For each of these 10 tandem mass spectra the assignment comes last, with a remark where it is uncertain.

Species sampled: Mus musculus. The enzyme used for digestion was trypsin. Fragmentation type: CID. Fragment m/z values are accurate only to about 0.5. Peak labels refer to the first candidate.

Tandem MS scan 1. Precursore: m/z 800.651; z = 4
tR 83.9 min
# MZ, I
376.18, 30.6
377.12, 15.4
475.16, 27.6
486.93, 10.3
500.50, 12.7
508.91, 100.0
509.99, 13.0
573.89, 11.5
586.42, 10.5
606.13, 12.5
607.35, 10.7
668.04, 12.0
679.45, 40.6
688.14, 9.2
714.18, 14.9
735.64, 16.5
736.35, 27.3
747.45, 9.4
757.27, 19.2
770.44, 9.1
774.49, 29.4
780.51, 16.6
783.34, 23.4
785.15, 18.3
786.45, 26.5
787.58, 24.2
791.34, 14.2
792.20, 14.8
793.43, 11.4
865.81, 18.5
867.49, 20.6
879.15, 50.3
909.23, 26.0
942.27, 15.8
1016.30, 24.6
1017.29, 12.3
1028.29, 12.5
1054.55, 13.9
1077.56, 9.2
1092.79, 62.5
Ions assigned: y1 (376.18), y2 (475.16), y3 (606.13), y7 (1016.30), y7²⁺ (508.91), y13²⁺ (865.81), b10²⁺ (679.45), b12²⁺ (786.45), b14²⁺ (879.15), b16²⁺ (1028.29), b17²⁺ (1092.79), y7 iso1 (1017.29)
Interpretation: [+229.1629]-AYHEQLSVAEITNAC[+47.9847]FEPANQMVK[+229.1629]
Chance of being right: 0.35
Runners-up: anything else (0.65)
Precursor neutral mass: 3198.575 Da

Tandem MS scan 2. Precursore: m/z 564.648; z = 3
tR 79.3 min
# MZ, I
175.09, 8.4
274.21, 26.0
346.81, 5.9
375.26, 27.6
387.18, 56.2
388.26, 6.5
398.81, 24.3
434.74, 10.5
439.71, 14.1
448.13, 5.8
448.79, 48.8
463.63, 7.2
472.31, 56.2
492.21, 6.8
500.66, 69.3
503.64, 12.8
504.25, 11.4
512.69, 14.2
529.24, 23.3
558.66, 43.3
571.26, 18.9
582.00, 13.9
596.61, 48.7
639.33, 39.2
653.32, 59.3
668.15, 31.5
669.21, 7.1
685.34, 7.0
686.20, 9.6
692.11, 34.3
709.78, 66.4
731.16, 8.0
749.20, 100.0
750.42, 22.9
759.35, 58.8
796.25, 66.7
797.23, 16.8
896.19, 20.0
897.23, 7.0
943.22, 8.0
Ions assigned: y1 (175.09), y2 (274.21), y3 (387.18), y5 (571.26), y6 (668.15), y7 (796.25), y7²⁺ (398.81), y8 (943.22), y8²⁺ (472.31), y9²⁺ (500.66), y10²⁺ (582.00), b3 (529.24), b4 (692.11), b4²⁺ (346.81), b5 (749.20), b5²⁺ (375.26), b6 (896.19), b6²⁺ (448.79), b7²⁺ (512.69), b9²⁺ (596.61), b10²⁺ (653.32), b11²⁺ (709.78), b12²⁺ (759.35), b5-H2O (731.16), b6-H2O²⁺ (439.71), b7-H2O²⁺ (503.64), parent-H2O³⁺ (558.66), y3 iso1 (388.26), y6 iso1 (669.21), y7 iso1 (797.23), b6 iso1 (897.23)
Interpretation: [+229.1629]-LGEYGFQN[-17.0265]AILVR
Chance of being right: 0.30
Runners-up: [+229.1629]-LGEYGFQN[-17.0265]ALIVR (0.30); [+229.1629]-LGEYGFQ[-17.0265]NAILVR (0.15); anything else (0.25)
Precursor neutral mass: 1690.922 Da

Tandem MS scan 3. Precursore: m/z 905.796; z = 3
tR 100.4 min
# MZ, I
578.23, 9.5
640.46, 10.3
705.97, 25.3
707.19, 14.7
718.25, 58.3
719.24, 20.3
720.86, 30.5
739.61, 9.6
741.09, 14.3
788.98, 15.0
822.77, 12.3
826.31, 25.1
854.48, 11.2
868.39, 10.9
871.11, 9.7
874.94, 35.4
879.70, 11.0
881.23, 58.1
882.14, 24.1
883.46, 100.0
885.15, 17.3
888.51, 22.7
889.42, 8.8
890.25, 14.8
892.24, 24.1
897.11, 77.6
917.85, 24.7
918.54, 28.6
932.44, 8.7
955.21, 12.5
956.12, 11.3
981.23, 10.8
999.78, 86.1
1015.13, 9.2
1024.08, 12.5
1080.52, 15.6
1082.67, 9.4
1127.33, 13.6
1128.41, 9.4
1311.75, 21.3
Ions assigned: y6 (718.25), y7 (881.23), b17²⁺ (868.39), b18²⁺ (917.85), b19²⁺ (999.78), y9 or b12 (1127.33), y6 iso1 (719.24), y7 iso1 (882.14)
Interpretation: [+229.1629]-AGNLASGGAAGATSLC[+57.0215]FVYPLDFAR
Chance of being right: 0.60
Runners-up: anything else (0.40)
Precursor neutral mass: 2714.366 Da

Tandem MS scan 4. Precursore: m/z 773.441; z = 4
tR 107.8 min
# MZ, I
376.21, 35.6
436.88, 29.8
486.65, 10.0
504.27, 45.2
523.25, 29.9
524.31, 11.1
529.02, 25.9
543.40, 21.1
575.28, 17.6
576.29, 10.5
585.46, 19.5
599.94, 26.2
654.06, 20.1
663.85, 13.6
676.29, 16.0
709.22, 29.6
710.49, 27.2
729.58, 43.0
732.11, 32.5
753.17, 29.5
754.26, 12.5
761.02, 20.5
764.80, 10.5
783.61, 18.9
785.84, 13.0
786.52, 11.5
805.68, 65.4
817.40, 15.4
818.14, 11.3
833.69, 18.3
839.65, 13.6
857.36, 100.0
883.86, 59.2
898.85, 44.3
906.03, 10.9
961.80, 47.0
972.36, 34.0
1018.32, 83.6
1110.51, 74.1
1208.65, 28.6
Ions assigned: y1 (376.21), y2 (504.27), y3 (575.28), y4 (676.29), y6²⁺ (436.88), y8²⁺ (529.02), y9²⁺ (585.46), y10²⁺ (654.06), y11²⁺ (710.49), y12²⁺ (761.02), y13²⁺ (817.40), b7 (972.36), b9²⁺ (599.94), b12²⁺ (785.84), b15²⁺ (961.80), b16²⁺ (1018.32), b18²⁺ (1110.51), b14-H2O²⁺ (883.86), b8²⁺ or b2-H2O (543.40), b4 or b11²⁺ (729.58)
Interpretation: [+229.1629]-W[+31.9898]LPAGDALLQMITIHLPSPVTAQK[+229.1629]
Chance of being right: 0.75
Runners-up: anything else (0.25)
Precursor neutral mass: 3089.735 Da

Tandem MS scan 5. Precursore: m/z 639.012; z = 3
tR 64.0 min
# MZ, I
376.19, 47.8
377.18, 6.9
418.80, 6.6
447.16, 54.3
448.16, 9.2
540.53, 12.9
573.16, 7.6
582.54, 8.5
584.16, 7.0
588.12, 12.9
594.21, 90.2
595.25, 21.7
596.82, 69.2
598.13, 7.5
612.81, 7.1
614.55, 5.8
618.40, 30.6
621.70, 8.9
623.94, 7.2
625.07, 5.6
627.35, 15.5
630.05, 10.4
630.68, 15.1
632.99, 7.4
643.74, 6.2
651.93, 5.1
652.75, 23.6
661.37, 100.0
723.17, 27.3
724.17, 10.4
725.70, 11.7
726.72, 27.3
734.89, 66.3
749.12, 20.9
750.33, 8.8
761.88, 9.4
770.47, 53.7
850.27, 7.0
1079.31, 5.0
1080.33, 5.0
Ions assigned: y1 (376.19), y2 (447.16), y3 (594.21), y4 (723.17), y5²⁺ (418.80), y8²⁺ (584.16), y11²⁺ (761.88), b4 (749.12), b5 (850.27), b7 (1079.31), b7²⁺ (540.53), b8²⁺ (596.82), b9²⁺ (661.37), b10²⁺ (734.89), b11²⁺ (770.47), b10-H2O²⁺ (725.70), y1 iso1 (377.18), y2 iso1 (448.16), y3 iso1 (595.25), y4 iso1 (724.17)
Interpretation: [+229.1629]-YQEVTN[+0.9840]NLEFAK[+229.1629]
Chance of being right: 0.50
Runners-up: [+229.1629]-YQEVTNN[+0.9840]LEFAK[+229.1629] (0.50)
The fragments leave the site open.
Protein match: Caprin-1 (Caprin1, Q60865); Position in protein: 97-108; Precursor neutral mass: 1914.014 Da

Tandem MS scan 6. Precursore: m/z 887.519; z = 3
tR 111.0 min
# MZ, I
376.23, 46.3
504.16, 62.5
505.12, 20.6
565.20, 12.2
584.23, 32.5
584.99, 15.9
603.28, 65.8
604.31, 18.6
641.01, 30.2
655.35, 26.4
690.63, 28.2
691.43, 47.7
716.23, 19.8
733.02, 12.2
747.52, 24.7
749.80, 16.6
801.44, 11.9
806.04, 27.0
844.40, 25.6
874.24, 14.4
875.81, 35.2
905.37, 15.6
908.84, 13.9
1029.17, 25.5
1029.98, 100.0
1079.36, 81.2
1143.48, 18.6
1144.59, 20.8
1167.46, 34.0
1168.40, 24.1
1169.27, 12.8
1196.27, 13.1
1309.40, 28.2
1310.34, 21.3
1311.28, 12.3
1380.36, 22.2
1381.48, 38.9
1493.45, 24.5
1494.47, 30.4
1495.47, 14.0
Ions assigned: y1 (376.23), y2 (504.16), y3 (603.28), y4 (716.23), y5 (844.40), y8 (1167.46), y8²⁺ (584.23), y9²⁺ (641.01), y11²⁺ (733.02), b11 (1196.27), b12 (1309.40), b12²⁺ (655.35), b13 (1380.36), b13²⁺ (690.63), b14 (1493.45), b14²⁺ (747.52), b17²⁺ (908.84), b19²⁺ (1029.98), b20²⁺ (1079.36), b21²⁺ (1143.48), y19-NH3²⁺ or y19-H2O²⁺ (1144.59), y2 iso1 (505.12), y3 iso1 (604.31), y8 iso1 (1168.40), b12 iso1 (1310.34)
Interpretation: LQNPDLDSEALLALPLLQLVQK[+229.1629]
Chance of being right: 0.90
Modified residues: a TMT 6/10/11-plex tag on K22; Theoretical neutral mass: 2659.5363 Da; Bond coverage: 9 of 21; Protein match: Fatty-acid amide hydrolase 1 (Faah, O08914); Position in protein: 64-85; Precursor neutral mass: 2659.535 Da

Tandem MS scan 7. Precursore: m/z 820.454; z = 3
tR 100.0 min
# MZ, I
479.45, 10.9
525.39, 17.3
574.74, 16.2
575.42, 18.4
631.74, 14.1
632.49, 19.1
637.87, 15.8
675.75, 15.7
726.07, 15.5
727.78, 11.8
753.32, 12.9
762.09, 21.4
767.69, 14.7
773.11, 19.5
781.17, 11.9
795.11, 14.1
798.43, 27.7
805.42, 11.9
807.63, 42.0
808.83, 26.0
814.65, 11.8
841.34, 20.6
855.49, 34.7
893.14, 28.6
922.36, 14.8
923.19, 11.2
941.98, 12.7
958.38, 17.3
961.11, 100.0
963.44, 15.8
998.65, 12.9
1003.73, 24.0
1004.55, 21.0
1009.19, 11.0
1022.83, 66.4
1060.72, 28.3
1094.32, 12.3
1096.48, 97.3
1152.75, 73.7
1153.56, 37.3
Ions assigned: b7²⁺ (525.39), b10²⁺ (675.75), b11²⁺ (726.07), b13²⁺ (841.34), b15²⁺ (958.38), b16²⁺ (1022.83), b17²⁺ (1096.48), b18²⁺ (1152.75), b12-H2O²⁺ (767.69), parent-H2O³⁺ (814.65)
Interpretation: [+229.1629]-RPLVLQLVNSTTEYAEFLH
Chance of being right: 0.99
Modified residues: a TMT 6/10/11-plex tag on the N-terminus; Theoretical neutral mass: 2458.3423 Da; Bond coverage: 8 of 18; Protein match: Dynamin-1 (Dnm1, P39053); Position in protein: 67-85; Precursor neutral mass: 2458.340 Da; Peptide ends: one end was not made by the enzyme

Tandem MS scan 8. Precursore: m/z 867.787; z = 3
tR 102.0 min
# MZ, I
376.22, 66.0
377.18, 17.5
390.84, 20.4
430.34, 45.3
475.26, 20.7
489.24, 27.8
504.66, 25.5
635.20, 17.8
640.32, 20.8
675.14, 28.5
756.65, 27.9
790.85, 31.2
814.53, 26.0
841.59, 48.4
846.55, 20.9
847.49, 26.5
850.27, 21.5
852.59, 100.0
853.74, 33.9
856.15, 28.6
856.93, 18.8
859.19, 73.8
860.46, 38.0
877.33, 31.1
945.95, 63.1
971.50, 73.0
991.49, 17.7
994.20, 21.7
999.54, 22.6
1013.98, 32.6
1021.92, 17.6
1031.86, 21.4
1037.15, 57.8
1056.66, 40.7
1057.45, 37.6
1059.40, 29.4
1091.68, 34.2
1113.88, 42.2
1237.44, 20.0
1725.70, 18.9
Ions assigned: y1 (376.22), y2 (489.24), y4 (675.14), y5 (877.33), b4 (640.32), b6 (860.46), b9 (1237.44), b15²⁺ (1021.92), b16²⁺ (1056.66), b17²⁺ (1113.88), y10²⁺ or b11²⁺ (756.65), y1 iso1 (377.18)
Interpretation: [+229.1629]-LLLAGYDDFNC[+57.0215]NVW[+15.9949]DALK[+229.1629]
Chance of being right: 0.40
Runners-up: anything else (0.60)
Precursor neutral mass: 2600.339 Da

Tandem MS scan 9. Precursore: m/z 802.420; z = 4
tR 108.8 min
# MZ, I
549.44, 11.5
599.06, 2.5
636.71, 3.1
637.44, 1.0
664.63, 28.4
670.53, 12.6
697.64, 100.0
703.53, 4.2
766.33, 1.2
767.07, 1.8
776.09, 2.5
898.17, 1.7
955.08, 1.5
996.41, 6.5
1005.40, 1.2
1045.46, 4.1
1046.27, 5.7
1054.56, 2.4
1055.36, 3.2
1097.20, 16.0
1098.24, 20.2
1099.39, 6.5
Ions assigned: y6 (766.33), y9 (1097.20), y9²⁺ (549.44), y10²⁺ (599.06), b18²⁺ (1054.56)
Interpretation: [+229.1629]-EIAEAYLGHPVTNAVITVPAYFNDSQR isolated at M+2
Chance of being right: 0.60
Runners-up: anything else (0.40)
Precursor neutral mass: 3205.651 Da (M+2 peak)

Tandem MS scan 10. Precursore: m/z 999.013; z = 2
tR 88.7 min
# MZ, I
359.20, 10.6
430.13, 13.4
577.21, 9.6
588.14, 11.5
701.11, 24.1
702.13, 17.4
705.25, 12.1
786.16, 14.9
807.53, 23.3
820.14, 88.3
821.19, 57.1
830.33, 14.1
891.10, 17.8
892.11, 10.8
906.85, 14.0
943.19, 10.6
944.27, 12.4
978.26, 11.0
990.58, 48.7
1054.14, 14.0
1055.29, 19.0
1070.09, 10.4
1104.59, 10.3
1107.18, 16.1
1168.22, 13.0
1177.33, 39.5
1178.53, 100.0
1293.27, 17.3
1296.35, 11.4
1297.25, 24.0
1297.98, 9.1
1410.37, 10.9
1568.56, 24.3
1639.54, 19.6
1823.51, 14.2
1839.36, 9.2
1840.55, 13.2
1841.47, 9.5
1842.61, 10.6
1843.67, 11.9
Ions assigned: y6 (588.14), y7 (701.11), y8 (830.33), y9 (943.19), y11 (1177.33), b1 (359.20), b2 (430.13), b3 (577.21), b4 (705.25), b5 (820.14), b6 (891.10), b7 (1054.14), b9 (1296.35), parent-NH3²⁺ (990.58), b5 iso1 (821.19), b6 iso1 (892.11)
Interpretation: [+229.1629]-EAFQN[+0.9840]AYLELGGLGER
Chance of being right: 0.99
Modified residues: a TMT 6/10/11-plex tag on the N-terminus and deamidation on N5; Theoretical neutral mass: 1996.0105 Da; Bond coverage: 10 of 15; Protein match: Sodium/potassium-transporting ATPase subunit alpha-3 (Atp1a3, Q6PIC6); Position in protein: 526-541; Precursor neutral mass: 1996.011 Da